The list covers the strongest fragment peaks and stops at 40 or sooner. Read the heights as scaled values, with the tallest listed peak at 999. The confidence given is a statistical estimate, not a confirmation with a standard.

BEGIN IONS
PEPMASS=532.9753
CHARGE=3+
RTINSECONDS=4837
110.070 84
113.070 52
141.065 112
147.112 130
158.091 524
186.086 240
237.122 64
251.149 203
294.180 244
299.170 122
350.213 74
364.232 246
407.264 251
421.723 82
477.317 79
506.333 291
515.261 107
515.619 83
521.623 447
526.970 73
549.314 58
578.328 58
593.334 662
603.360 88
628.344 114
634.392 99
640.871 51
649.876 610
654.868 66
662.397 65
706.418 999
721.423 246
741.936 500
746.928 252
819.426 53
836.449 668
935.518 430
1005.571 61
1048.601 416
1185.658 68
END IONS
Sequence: NALLHLVDSQVLFK (confidence 0.99)
PTMs: none; Theoretical neutral mass: 1595.9035 Da; Error: +0.3 ppm; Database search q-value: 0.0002; Measured neutral mass: 1595.904 Da; Stretches of unproven order: none
Fragment annotation: {"110.070": "immonium H", "147.112": "y1", "158.091": "a2", "186.086": "b2", "251.149": "LH internal", "294.180": "y2", "299.170": "b3", "364.232": "LLH internal", "407.264": "y3", "477.317": "LLHL internal", "506.333": "y4", "526.970": "precursor-H2O+++", "549.314": "b5", "593.334": "y10++", "634.392": "y5", "640.871": "y11-H2O++", "649.876": "y11++", "662.397": "b6", "706.418": "y12++", "721.423": "y6", "741.936": "y13++", "819.426": "y7-NH3", "836.449": "y7", "935.518": "y8", "1048.601": "y9", "1185.658": "y10"}

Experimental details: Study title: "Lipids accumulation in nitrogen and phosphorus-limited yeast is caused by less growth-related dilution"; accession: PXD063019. Species in the dataset: Yarrowia lipolytica and Rhodotorula toruloides. Conditions of this sample: strain: IFO0880; material: cells; method: label-free data-dependent acquisition, Orbitrap Fusion Lumos. The digesting enzyme was trypsin. These are HCD spectra.